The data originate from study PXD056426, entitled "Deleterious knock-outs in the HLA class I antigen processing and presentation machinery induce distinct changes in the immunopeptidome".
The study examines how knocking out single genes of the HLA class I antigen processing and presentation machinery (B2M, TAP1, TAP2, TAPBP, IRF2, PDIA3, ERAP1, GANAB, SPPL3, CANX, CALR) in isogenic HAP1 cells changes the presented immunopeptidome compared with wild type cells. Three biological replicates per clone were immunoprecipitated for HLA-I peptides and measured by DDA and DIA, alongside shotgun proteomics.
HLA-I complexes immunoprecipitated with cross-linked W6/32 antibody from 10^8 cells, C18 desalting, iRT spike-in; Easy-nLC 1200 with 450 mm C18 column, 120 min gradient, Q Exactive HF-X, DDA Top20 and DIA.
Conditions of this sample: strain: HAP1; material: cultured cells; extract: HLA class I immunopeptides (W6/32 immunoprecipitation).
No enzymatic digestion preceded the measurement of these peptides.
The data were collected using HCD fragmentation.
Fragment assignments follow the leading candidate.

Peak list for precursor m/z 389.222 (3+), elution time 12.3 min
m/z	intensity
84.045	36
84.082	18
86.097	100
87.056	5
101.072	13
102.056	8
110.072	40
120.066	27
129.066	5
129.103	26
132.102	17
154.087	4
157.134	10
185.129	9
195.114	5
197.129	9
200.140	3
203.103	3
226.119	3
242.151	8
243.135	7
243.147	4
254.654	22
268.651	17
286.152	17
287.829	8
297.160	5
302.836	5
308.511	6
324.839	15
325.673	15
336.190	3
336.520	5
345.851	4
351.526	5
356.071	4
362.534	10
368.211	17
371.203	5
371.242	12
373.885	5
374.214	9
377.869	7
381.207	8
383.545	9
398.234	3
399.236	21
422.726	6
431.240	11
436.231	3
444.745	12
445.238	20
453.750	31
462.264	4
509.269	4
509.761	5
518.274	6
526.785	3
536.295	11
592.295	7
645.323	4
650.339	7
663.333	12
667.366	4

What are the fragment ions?
84.05 → immonium E-18
84.08 → immonium K-17
86.10 → immonium L/I
87.06 → immonium N
101.07 → immonium Q
102.06 → immonium E
110.07 → immonium H
132.10 → y1
242.15 → y2-18
243.14 → y2-17
243.15 → int(NK)
268.65 → b4^2+
286.15 → b2
325.67 → b5^2+
371.20 → int(NKQ)
371.24 → a3
381.21 → b6-17^2+
383.55 → precursor-17^3+
399.24 → b3
444.75 → b7-18^2+
445.24 → b7-17^2+
453.75 → b7^2+
509.27 → b8-17^2+
536.30 → b4
650.34 → b5

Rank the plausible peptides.
REIHNKQQL
ID confidence: very strong
Other candidates: -

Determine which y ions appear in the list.
y1.